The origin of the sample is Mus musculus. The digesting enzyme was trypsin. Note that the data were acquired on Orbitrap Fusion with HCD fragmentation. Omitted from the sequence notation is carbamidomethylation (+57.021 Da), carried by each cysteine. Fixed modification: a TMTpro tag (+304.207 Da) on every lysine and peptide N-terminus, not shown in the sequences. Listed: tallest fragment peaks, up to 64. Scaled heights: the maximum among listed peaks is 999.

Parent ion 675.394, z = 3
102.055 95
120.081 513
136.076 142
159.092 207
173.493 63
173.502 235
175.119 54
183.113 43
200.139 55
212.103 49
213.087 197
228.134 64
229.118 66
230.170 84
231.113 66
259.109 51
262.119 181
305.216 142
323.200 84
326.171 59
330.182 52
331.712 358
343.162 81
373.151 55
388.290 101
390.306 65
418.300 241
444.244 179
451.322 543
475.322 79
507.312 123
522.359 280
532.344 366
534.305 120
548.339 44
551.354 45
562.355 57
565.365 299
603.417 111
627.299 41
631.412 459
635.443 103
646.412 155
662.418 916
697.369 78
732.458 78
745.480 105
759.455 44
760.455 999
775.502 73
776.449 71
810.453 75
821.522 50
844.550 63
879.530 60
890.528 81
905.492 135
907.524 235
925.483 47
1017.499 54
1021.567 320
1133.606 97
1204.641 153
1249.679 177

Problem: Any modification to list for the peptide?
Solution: No, there is none to report.

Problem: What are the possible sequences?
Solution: LGGVEFNIDLPNK, probability 99%

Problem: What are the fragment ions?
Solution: 760.455 -> b5+, 662.418 -> y3+, 451.322 -> y1+, 120.081 -> immonium F, 631.412 -> b4+, 532.344 -> b3+, 331.712 -> y3++, 1021.567 -> b7+, 565.365 -> y2+, 418.300 -> b1+, 907.524 -> b6+, 262.119 -> int. FN, 1249.679 -> b9+, 305.216 -> whole tag, 603.417 -> a4+, 102.055 -> immonium E, 323.200 -> y3-NH3++, 343.162 -> int. NID, 890.528 -> y5+, 475.322 -> b2+, 732.458 -> a5+, 775.502 -> y4+, 229.118 -> int. VE, 390.306 -> a1+, 228.134 -> int. NI, 879.530 -> a6+, 326.171 -> int. DLP, 200.139 -> int. NI-CO, 212.103 -> int. PN, 548.339 -> y2-NH3+
Probable second peptide in the scan: TTPATELDAWLAK, 3+, precursor 675.72. Ions: 507.312 -> b2+, 522.359 -> y2+, 635.443 -> y3+, 776.449 -> b5+, 821.522 -> y4+, 905.492 -> b6+, 1133.606 -> b8+, 1204.641 -> b9+